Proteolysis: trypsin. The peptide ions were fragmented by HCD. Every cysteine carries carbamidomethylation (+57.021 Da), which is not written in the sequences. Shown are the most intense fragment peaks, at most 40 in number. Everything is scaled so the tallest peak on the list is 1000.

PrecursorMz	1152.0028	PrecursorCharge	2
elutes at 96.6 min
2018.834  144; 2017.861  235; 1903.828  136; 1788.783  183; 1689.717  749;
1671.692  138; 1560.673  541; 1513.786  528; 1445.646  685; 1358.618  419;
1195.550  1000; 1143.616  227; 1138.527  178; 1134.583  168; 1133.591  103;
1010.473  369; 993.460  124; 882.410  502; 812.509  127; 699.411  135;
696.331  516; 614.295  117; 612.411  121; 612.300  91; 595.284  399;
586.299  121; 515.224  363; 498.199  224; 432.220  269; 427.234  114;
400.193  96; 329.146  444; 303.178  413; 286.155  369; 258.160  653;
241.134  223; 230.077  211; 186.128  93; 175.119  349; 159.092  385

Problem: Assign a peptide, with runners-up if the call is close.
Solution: {"WVNDVEDSYGQQWTYEQR": "99%"}

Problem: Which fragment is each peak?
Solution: immonium W (159.092) | y(1) (175.119) | internal-ND (230.077) | a(2) (258.160) | b(2) (286.155) | y(2) (303.178) | internal-VND (329.146) | y(3) (432.220) | b(4)-NH3 (498.199) | b(4) (515.224) | a(5) (586.299) | y(4) (595.284) | b(5) (614.295) | y(5) (696.331) | y(6) (882.410) | y(7) (1010.473) | y(8) (1138.527) | y(9) (1195.550) | y(10) (1358.618) | y(11) (1445.646) | y(12) (1560.673) | y(13)-H2O (1671.692) | y(13) (1689.717) | y(14) (1788.783) | y(16) (2017.861)

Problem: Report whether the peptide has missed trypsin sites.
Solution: No missed cleavages.

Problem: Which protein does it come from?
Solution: Sodium/potassium-transporting ATPase subunit alpha-1 (Atp1a1, Q8VDN2), residues 894 to 911.

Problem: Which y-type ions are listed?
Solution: y1, y2, y3, y4, y5, y6, y7, y8, y9, y10, y11, y12, y13, y14 and y16.

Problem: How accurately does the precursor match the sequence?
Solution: By calculation the m/z is 1152.0036, which means an error of -0.7 ppm.